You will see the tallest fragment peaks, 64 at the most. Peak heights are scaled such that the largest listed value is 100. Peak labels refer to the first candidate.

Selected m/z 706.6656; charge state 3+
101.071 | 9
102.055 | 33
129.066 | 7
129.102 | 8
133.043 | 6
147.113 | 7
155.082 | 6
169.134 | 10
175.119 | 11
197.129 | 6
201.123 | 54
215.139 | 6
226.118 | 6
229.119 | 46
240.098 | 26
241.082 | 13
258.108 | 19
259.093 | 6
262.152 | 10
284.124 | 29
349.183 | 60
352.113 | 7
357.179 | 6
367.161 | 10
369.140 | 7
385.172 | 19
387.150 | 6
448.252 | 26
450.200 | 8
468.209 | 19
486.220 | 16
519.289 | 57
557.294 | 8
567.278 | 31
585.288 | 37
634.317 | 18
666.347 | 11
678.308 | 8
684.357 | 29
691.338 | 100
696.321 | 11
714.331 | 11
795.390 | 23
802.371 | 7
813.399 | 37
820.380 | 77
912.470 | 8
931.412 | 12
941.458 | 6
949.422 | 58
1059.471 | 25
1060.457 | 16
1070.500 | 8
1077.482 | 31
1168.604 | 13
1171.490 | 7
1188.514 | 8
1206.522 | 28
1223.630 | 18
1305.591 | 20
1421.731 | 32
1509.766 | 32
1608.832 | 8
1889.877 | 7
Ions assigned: y1 (175.119); y2 (262.152); y3 (349.183); y4 (448.252); y5 (519.289); y6 (634.317); y7 (691.338); y8 (820.380); y9 (949.422); y10 (1077.482); y11 (1206.522); y12 (1305.591); y18 (1889.877); b2 (229.119); b7 (714.331); b8 (813.399); b9 (912.470); y8-H2O (802.371); y9-H2O (931.412); y10-H2O (1059.471); y10-NH3 (1060.457); y11-H2O (1188.514); b7-H2O (696.321); b8-H2O (795.390); a2 (201.123); int PG (155.082); int EQ-H2O (240.098); int EE-H2O (241.082); int EQ (258.108); int EE (259.093); int EPG (284.124); int VEQ (357.179); int EQE-H2O (369.140); int PGET (385.172); int EQE (387.150); int VEQE (486.220); int PGETTV (585.288); immonium Q (101.071); immonium E (102.055)
What it could be:
- VEPGETTVVEQEEGDAVSSR - 99%
PTMs: none
Molecular formula: C86H140N24O38
Monoisotopic mass: 2116.9760 Da
Precursor mass error: -0.5 ppm
Explained intensity: 76%
Backbone bonds with an ion: 14 of 19
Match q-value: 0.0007
From protein: F5/8 type C domain-containing protein (aebp1.L, A0A974HU55)
Location: 54-73
Species: Xenopus laevis
Precursor neutral mass: 2116.975 Da
Order not fixed by the main ion series: V1-E2, P3-T7

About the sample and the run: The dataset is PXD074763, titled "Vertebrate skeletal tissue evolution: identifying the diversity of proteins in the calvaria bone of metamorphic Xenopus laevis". The biological source of the sample is Xenopus laevis. The study characterises the protein composition of calvaria (frontoparietal) bone from metamorphic Xenopus laevis tadpoles, to compare variation between sister proteins produced by gene duplication. Bone matrix proteins were extracted sequentially with guanidine (E1) and then EDTA (E2) and analysed by shotgun proteomics. Conditions of this sample: material: calvaria bone (frontoparietal); time: stage NF60 (metamorphic tadpole). Cleavage enzyme: trypsin. Spectrometer: Q Exactive HF-X. Fragment peaks have been charge-reduced to 1+ wherever their charge could be determined.